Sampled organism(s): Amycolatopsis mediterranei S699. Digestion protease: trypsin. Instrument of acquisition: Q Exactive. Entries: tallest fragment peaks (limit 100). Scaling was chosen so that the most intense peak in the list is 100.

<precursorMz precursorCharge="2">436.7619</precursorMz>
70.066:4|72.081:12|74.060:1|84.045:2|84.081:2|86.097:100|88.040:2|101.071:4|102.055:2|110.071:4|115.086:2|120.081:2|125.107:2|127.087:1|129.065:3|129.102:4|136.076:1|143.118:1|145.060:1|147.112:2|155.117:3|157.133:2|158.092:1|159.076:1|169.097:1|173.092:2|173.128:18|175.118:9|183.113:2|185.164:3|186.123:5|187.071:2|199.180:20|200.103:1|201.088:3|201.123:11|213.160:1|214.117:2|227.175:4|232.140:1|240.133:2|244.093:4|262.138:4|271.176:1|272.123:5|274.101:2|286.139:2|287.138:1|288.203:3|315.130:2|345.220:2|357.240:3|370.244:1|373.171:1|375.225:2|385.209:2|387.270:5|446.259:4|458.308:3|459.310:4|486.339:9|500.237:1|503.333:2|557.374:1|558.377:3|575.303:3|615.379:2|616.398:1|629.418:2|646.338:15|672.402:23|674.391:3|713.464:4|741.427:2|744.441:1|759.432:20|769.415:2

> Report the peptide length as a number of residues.
Residue count: 8.

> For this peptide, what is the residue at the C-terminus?
Arginine, R.

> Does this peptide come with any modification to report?
None.

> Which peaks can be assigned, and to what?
{"72.081": "imm(V)", "84.045": "imm(E-H2O)", "86.097": "imm(L/I)", "102.055": "imm(E)", "145.060": "internal-SG", "158.092": "y1-NH3", "159.076": "internal-GE-CO", "173.128": "a2", "175.118": "y1", "183.113": "b2-H2O", "185.164": "internal-VL-CO", "187.071": "internal-GE", "201.123": "b2", "213.160": "internal-VL", "240.133": "b3-H2O", "271.176": "y2-NH3", "274.101": "internal-SGE", "286.139": "internal-GEV", "288.203": "y2", "370.244": "y3-NH3", "373.171": "internal-SGEV", "385.209": "internal-GEVV", "387.270": "y3", "486.339": "y4", "615.379": "y5", "672.402": "y6", "741.427": "y7-H2O", "759.432": "y7"}

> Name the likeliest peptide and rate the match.
LSGEVVLR, confident

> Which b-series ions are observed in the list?
b2.